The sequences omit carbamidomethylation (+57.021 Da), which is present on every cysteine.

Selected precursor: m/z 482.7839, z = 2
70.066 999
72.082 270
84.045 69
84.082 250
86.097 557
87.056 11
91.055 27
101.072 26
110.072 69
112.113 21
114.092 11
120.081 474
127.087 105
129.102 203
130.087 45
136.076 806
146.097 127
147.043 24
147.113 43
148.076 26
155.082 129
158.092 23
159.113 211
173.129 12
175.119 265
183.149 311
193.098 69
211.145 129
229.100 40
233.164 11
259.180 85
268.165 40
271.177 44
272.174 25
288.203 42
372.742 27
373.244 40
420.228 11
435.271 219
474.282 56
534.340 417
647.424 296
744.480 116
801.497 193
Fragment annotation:
mz,ion
175.12,y1 +R
288.20,y2 +L
435.27,y3 +F
534.34,y4 +V
647.42,y5 +I
744.48,y6 +P
372.74,y6++
801.50,y7 +G
158.09,y1-NH3
271.18,y2-NH3
193.10,a2
127.09,internal-GP-CO
155.08,internal-GP
183.15,internal-PI-CO
211.15,internal-PI
268.17,internal-GPI
70.07,Imm-P
72.08,Imm-V
86.10,Imm-L/I
120.08,Imm-F
136.08,Imm-Y
Peptide candidates: {"YGPIVFLR": 0.50, "YGPLVFLR": 0.50}

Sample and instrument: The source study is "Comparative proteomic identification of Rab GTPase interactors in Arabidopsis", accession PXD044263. The sample under study is from Arabidopsis thaliana. Cleaved with trypsin. Acquisition was done on Q Exactive.